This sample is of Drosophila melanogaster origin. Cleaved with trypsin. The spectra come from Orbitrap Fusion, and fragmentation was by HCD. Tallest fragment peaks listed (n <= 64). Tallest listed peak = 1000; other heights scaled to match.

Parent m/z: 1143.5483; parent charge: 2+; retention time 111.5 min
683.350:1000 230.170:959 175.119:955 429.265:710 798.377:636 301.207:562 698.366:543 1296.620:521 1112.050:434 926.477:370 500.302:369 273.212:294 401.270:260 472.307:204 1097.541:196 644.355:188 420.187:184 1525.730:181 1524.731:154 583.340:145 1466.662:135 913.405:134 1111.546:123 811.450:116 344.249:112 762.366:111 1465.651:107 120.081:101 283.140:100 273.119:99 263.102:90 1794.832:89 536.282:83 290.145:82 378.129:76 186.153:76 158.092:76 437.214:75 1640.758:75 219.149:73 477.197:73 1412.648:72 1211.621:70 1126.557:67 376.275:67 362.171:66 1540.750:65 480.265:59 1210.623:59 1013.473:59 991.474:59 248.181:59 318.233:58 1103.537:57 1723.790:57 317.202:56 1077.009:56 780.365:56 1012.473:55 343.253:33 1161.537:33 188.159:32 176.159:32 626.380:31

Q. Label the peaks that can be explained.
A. y1 (175.119), y2 (290.145), y3 (437.214), y4 (536.282), y5 (683.350), y6 (798.377), y7 (913.405), y8 (1012.473), y11 (1296.620), y13 (1524.731), b1 (301.207), b2 (429.265), b3 (500.302), b5 (762.366), b9 (1161.537), y1-NH3 (158.092), y2-NH3 (273.119), y3-NH3 (420.187), y6-H2O (780.365), b4-CH4SO (583.340), b5-CH4SO (698.366), b6-CH4SO (811.450), b7-CH4SO (926.477), b9-CH4SO (1097.541), b10-CH4SO (1210.623), a1 (273.212), a2 (401.270), a3 (472.307), parent-CH4SO(2+) (1111.546), internal DF (263.102), internal DFV (362.171), internal DDF (378.129), internal VDDF (477.197), F immonium (120.081), tag ion (230.170), y8+i (1013.473), b10-CH4SO+i (1211.621), y13+i (1525.730)

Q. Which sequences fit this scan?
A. [TMT6plex]-AQAM[Oxidation]DLDGNLVDDFVFDR - near certain, 99%

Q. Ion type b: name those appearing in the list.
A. b1, b2, b3, b5 and b9.